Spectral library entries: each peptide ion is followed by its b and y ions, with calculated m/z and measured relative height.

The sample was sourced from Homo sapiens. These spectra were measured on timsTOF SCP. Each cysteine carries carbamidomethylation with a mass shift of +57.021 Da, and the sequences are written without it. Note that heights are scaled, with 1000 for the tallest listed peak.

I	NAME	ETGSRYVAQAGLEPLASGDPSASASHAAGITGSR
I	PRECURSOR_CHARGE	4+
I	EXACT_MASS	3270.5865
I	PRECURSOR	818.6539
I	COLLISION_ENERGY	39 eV
M/Z;Intensity;Ion
496.74;1000;b9++
593.30;764;y13++
730.36;758;b14++
956.49;745;y10
681.84;701;b13++
814.88;701;y18++
590.33;630;y6
617.31;630;b12++
742.86;592;y16++
1019.99;573;y22++
685.34;554;y15++
771.37;535;y17++
992.48;529;b9
560.77;484;b11++
532.26;458;b10++
955.47;439;y21++
661.36;401;y7
1233.62;395;b12
1063.52;382;b10
850.40;376;y19++
793.38;299;b7
514.27;287;y11++
1027.53;102;y11
864.42;64;b8
$$$$

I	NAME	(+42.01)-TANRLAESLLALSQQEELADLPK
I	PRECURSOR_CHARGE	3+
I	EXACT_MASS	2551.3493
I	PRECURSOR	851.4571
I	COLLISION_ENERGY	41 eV
M/Z;Intensity;Ion
798.41;1000;b7
556.31;854;b10++
443.22;794;b8++
669.37;789;b6
499.77;769;b9++
656.40;693;y6
685.86;643;y12++
998.53;638;b9
591.83;603;b11++
648.37;588;b12++
721.38;568;y13++
399.71;542;b7++
1257.63;533;y11
691.89;498;b13++
357.25;488;y3
629.32;452;y11++
472.28;447;y4
585.80;442;y10++
819.94;437;b15++
244.17;432;y2
521.77;427;y9++
1112.61;397;y20++
272.16;377;y5++
329.15;372;b3
884.47;372;b16++
1111.61;357;b10
543.31;342;y5
785.44;317;y7
885.44;317;b8
1638.88;276;b15
914.48;256;y8
598.33;241;b5
948.99;226;b17++
1182.65;121;b11
1170.60;116;y10
1042.54;50;y9
1295.73;50;b12
$$$$

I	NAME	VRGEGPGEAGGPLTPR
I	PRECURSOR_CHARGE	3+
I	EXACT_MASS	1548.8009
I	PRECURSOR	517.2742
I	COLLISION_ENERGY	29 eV
M/Z;Intensity;Ion
391.69;1000;b8++
499.26;905;b5
653.34;829;b7
697.40;752;y7
486.30;705;y4
768.44;505;y8
583.36;495;y5
782.38;476;b8
373.22;295;y3
$$$$

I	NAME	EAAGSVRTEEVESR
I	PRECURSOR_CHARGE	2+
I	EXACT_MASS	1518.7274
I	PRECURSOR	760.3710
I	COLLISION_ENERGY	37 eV
M/Z;Intensity;Ion
262.15;1000;y2
490.26;786;y4
748.35;653;y6
671.35;592;b7
1258.59;592;b12
515.25;561;b6
901.44;551;b9
849.39;224;y7
1104.56;92;y9
$$$$

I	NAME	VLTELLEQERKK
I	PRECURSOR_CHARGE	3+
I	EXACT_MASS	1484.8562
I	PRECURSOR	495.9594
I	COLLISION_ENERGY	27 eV
M/Z;Intensity;Ion
637.36;1000;y10++
693.90;679;y11++
522.31;342;y8++
465.77;244;y7++
344.71;225;y5++
586.84;216;y9++
409.23;212;y6++
560.35;189;y4
688.41;189;y5
817.45;170;y6
314.21;168;b3
431.31;153;y3
930.54;126;y7
1043.62;126;y8
$$$$

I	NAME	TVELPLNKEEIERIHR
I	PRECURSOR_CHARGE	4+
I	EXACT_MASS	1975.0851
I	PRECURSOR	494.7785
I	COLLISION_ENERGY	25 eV
M/Z;Intensity;Ion
662.36;1000;y10++
412.25;899;y6++
718.90;758;y11++
633.85;745;b11++
767.43;731;y12++
330.17;711;b3
581.36;705;y4
541.29;698;y8++
776.42;651;b13++
767.43;503;b7
605.34;409;y9++
540.30;309;b5
512.79;208;b9++
1024.57;60;b9
1153.61;60;b10
$$$$

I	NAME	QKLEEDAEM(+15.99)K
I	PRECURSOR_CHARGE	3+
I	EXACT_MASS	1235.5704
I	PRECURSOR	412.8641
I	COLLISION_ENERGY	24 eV
M/Z;Intensity;Ion
494.23;1000;y4
554.76;982;y9++
294.15;781;y2
867.34;737;y7
609.25;535;y5
738.30;509;y6
423.19;404;y3
980.42;79;y8
$$$$

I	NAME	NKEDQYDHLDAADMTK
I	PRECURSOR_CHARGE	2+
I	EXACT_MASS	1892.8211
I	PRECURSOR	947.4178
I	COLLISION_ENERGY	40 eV
M/Z;Intensity;Ion
487.21;1000;b4
372.19;668;b3
778.34;523;b6
893.36;477;b7
636.30;465;y6
379.20;436;y3
1143.51;308;b9
494.23;285;y4
1651.69;267;y14
565.27;250;y5
1001.47;233;y9
751.33;192;y7
1522.65;169;y13
$$$$

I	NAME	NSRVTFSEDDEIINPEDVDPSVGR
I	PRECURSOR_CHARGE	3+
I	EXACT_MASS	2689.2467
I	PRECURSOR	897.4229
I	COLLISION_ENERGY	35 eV
M/Z;Intensity;Ion
753.86;1000;b13++
729.39;969;y7
810.88;962;b14++
859.41;924;b15++
592.78;908;y11++
697.32;855;b12++
518.74;763;b9++
535.76;725;y10++
515.29;679;y5
844.42;466;y8
1036.47;412;b9
981.44;328;b17++
1070.51;260;y10
$$$$